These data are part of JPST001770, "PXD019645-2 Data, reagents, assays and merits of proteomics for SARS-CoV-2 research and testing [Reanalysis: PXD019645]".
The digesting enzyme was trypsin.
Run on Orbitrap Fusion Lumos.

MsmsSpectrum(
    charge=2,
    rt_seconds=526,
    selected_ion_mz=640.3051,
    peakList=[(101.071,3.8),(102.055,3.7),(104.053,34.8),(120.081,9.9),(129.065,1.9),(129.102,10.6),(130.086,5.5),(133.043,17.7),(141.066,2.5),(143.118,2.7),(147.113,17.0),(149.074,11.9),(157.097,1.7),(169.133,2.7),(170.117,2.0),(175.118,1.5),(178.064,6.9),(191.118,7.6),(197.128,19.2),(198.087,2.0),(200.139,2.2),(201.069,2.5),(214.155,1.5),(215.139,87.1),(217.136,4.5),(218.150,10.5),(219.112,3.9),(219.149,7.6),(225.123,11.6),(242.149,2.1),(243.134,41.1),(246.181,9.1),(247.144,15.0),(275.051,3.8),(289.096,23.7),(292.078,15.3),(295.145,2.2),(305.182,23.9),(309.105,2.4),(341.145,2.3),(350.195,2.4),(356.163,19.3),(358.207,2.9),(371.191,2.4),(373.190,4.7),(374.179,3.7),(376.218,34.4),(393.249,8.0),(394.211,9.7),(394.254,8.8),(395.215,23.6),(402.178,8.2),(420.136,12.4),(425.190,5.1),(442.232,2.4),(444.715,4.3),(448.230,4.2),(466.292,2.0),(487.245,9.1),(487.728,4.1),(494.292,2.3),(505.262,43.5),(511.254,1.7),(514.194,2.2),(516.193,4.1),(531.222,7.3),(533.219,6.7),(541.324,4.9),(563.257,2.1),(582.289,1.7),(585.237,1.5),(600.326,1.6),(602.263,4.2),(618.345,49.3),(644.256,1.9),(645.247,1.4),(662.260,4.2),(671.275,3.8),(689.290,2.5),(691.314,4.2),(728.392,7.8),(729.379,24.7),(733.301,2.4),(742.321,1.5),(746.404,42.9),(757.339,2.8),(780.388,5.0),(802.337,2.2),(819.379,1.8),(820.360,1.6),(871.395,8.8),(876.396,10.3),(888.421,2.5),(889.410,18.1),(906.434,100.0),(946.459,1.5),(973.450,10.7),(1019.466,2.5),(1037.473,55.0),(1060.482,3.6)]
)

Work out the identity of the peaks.
906.434 -> y8, 215.139 -> a2, 1037.473 -> y9, 618.345 -> y6, 505.262 -> y5, 746.404 -> y7, 243.134 -> b2, 104.053 -> M immonium, 376.218 -> y4, 729.379 -> y7-17, 305.182 -> y3, 289.096 -> int. C[+57.0215]Q, 356.163 -> b3-18, 889.410 -> y8-17, 133.043 -> C(cam) immonium, 147.113 -> y1, 292.078 -> int. MC[+57.0215], 420.136 -> int. MC[+57.0215]Q, 225.123 -> b2-18, 129.102 -> y1-18, 218.150 -> y2, 402.178 -> int. C[+57.0215]QI, 728.392 -> y7-18, 531.222 -> int. C[+57.0215]QIE, 533.219 -> int. LMC[+57.0215]Q, 130.086 -> y1-17, 444.715 -> y8-18(2+), 662.260 -> b5, 516.193 -> b4-18, 101.071 -> Q immonium, 102.055 -> a1, 358.207 -> y4-18, 757.339 -> b6-18, 1019.466 -> y9-18, 888.421 -> y8-18, 371.191 -> int. QIE, 442.232 -> int. QIEA, 200.139 -> y2-18, 242.149 -> int. QI, 644.256 -> b5-18, 214.155 -> int. QI-28

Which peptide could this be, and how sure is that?
ELMC[+57.0215]QIEASAK
Conf.: very strong, 99%